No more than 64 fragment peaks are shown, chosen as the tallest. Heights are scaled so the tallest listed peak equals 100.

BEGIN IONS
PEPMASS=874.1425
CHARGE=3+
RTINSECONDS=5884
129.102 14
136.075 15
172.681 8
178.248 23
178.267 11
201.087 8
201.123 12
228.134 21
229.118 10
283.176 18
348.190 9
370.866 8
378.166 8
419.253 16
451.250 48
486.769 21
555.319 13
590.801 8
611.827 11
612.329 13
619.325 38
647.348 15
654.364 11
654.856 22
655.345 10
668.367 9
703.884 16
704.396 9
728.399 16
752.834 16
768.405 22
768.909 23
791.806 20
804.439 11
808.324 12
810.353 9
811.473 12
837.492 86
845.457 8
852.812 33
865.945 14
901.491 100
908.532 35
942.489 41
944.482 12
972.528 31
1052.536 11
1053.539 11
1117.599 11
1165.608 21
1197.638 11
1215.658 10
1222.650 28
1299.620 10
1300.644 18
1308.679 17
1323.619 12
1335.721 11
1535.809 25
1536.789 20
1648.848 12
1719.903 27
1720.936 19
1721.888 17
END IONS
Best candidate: INPDDRIDILGLAELAPGKPVTM(+15.99)R (90%)
Modifications: oxidation on M23
Precursor mass error: +0.1 ppm
Share of listed intensity explained: 59%
Backbone bonds with an ion: 11 of 23
Measured neutral mass: 2619.406 Da
Interpreted peaks: 228.134 [b2], 283.176 [internal-PGK], 419.253 [y8-CH4SO 2+], 451.250 [y8 2+], 486.769 [y9 2+], 611.827 [b11 2+], 612.329 [b11 2+ isotope], 619.325 [y5], 668.367 [b12 2+], 703.884 [b13 2+], 728.399 [y14 2+], 768.405 [b14 2+], 768.909 [b14 2+ isotope], 804.439 [y7], 837.492 [y8-CH4SO], 852.812 [p-CH4SO 3+], 901.491 [y8], 908.532 [y9-CH4SO], 972.528 [y9], 1052.536 [b9], 1053.539 [b9 isotope], 1165.608 [b10], 1197.638 [y11-NH3], 1222.650 [b11], 1335.721 [b12], 1535.809 [b14], 1719.903 [b16]

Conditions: Digest: trypsin. The fragmentation method was HCD.